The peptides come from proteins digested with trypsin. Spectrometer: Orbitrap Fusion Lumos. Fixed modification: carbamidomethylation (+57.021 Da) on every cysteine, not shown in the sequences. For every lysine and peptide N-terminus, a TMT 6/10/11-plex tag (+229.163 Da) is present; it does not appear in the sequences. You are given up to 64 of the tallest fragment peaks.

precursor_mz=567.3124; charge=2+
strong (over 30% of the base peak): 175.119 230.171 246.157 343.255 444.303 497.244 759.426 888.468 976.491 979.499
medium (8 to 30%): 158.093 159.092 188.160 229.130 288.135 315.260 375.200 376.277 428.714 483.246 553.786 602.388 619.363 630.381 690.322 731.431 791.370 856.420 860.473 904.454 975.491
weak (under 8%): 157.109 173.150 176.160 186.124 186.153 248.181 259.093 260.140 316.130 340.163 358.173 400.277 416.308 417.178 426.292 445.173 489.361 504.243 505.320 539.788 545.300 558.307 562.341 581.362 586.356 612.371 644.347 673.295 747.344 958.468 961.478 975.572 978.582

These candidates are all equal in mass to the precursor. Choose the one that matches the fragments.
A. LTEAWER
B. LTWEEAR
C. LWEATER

Best fit: B
Ion types: b and y; matched: 5 for A, 11 for B and 3 for C.

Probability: 99%
Ions assigned: 175.119 (y1); 246.157 (y2); 375.200 (y3); 504.243 (y4); 690.322 (y5); 791.370 (y6); 343.255 (b1); 444.303 (b2); 630.381 (b3); 759.426 (b4); 888.468 (b5); 157.109 (y1-H2O); 158.093 (y1-NH3); 229.130 (y2-NH3); 358.173 (y3-NH3); 673.295 (y5-NH3); 426.292 (b2-H2O); 612.371 (b3-H2O); 315.260 (a1); 416.308 (a2); 602.388 (a3); 731.431 (a4); 860.473 (a5); 558.307 (p-H2O 2+); 259.093 (internal EE); 260.140 (internal TW-CO); 288.135 (internal TW); 316.130 (internal WE); 417.178 (internal TWE); 445.173 (internal WEE); 159.092 (imm(W)); 230.171 (whole tag)